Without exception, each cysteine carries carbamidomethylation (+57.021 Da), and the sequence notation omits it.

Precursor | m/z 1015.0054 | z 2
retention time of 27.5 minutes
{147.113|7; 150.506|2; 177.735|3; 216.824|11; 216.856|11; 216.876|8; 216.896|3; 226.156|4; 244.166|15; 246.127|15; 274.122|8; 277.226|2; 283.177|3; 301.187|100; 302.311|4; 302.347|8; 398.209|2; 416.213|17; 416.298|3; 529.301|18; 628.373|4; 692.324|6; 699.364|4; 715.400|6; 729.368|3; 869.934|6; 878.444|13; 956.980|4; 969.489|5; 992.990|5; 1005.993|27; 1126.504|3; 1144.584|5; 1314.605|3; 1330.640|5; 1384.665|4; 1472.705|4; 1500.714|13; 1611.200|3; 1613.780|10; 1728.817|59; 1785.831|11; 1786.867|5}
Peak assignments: y1 (147.113) | y2 (244.166) | y3 (301.187) | y4 (416.213) | y5 (529.301) | y6 (628.373) | y7 (715.400) | y11 (1144.584) | y13 (1330.640) | y17^2 (878.444) | b2 (274.122) | b6 (699.364) | b12 (1314.605) | b14 (1500.714) | b15 (1613.780) | b16 (1728.817) | b17 (1785.831) | y2-H2O (226.156) | y3-H2O (283.177) | y4-H2O (398.209) | y17-NH3^2 (869.934) | b13-H2O^2 (692.324) | a2 (246.127) | parent-H2O^2 (1005.993)
First choice: CLPATRGEEQTASVIDGPK
Certainty: 0.99
Molecular formula: C84H141N25O31S
Monoisotopic mass: 2027.9946 Da
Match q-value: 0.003
From protein: ornithine carbamoyltransferase (QR46_4600, A0A132NMX2)
Taxon: Giardia duodenalis
Neutral mass: 2027.996 Da

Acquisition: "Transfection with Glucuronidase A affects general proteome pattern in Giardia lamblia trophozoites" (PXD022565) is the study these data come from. The sample material stems from Giardia duodenalis assemblage B. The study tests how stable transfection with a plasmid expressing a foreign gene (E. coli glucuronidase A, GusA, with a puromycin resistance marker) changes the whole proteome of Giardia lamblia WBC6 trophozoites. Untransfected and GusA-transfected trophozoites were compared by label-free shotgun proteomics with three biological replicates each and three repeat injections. Sample details: strain: WBC6; material: trophozoites; genotype: wild type (untransfected); medium: modified TYI-S-33. Enzyme used for proteolysis: trypsin. Spectra were recorded on Q Exactive HF using HCD fragmentation.